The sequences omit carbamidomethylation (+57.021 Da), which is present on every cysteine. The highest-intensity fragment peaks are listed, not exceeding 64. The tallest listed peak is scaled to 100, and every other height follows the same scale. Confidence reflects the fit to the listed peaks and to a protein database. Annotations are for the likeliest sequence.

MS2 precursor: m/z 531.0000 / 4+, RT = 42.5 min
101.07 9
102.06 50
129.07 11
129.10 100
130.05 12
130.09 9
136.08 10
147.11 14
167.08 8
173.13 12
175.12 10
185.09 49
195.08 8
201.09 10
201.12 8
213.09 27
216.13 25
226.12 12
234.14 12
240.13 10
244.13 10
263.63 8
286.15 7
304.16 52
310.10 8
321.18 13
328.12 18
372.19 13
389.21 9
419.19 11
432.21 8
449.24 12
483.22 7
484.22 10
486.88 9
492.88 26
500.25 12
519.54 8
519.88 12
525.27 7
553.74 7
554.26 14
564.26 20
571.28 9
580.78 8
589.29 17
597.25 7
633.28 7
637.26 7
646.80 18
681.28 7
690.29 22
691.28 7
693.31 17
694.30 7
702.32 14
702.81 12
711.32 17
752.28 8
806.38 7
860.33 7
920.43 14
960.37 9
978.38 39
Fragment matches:
y1-H2O: 129.10
immonium E: 102.06
a2: 216.13
y5: 564.26
y11²⁺: 646.80
y10²⁺: 589.29
y6: 693.31
y12²⁺: 711.32
b5-NH3: 554.26
y12-H2O²⁺: 702.32
y8: 920.43
y1: 147.11
b3: 372.19
y3: 321.18
y4: 449.24
b4: 500.25
y12-NH3²⁺: 702.81
y2: 234.14
b2-H2O: 226.12
b2: 244.13
immonium Q: 101.07
b5: 571.28
y1-NH3: 130.09
y4-NH3: 432.21
y10-NH3²⁺: 580.78
b5²⁺: 286.15
b4-NH3: 483.22
y7: 806.38
Peptide matches:
1) DKQQAEEN(deam)EKNLEDQSSK (prob. 75%)
2) DKQQAEENEKNLEDQSSK via the M+1 peak (prob. 10%)
Organism: Homo sapiens | Measured neutral mass: 2119.971 Da

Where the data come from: The sample under study is from Homo sapiens. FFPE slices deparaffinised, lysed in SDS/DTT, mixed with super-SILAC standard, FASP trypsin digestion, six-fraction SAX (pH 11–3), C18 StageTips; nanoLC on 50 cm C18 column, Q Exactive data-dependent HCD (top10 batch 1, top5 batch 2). Sample conditions: material: formalin-fixed paraffin-embedded tumor tissue; clinical group: diffuse large B-cell lymphoma; mixed: patient tumor and super-SILAC cell line standard; extract: tryptic peptides, strong anion exchange fractionation. Proteolysis was carried out with trypsin. Dissociation method: HCD.